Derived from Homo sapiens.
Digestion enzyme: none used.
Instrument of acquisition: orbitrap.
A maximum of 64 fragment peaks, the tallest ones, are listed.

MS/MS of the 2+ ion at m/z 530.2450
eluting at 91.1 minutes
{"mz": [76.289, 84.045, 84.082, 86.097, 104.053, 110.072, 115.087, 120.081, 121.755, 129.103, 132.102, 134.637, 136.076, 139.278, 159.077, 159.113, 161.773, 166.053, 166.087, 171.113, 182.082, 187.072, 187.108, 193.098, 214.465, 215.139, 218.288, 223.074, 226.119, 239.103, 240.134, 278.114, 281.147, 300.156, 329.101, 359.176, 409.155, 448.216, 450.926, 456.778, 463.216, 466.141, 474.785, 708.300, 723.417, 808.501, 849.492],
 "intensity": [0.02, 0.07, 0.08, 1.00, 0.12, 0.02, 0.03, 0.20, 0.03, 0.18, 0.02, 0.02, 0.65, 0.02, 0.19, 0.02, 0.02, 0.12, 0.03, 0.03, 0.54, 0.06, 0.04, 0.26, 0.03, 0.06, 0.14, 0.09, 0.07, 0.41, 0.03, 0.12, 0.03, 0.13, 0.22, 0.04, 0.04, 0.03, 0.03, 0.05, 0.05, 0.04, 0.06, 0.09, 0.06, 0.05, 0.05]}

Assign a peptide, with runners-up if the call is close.
DAIYNMIGY
How sure: 99%

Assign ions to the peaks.
imm. L/I (86.097); imm. M (104.053); imm. Y (136.076); a2 (159.077); int(IG) (171.113); y1 (182.082); b2 (187.072); y2 (239.103); int(YN) (278.114); b3 (300.156); int(NMI) (359.176); int(YNM) (409.155); b4 (463.216); b6 (708.300)

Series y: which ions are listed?
y1 and y2.

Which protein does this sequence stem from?
Endothelin-converting enzyme 1 (ECE1, P42892), residues 498 to 506.

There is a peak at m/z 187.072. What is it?
The peak at m/z 187.072 belongs to b2, i.e. the first 2 residues (DA), charge 1+.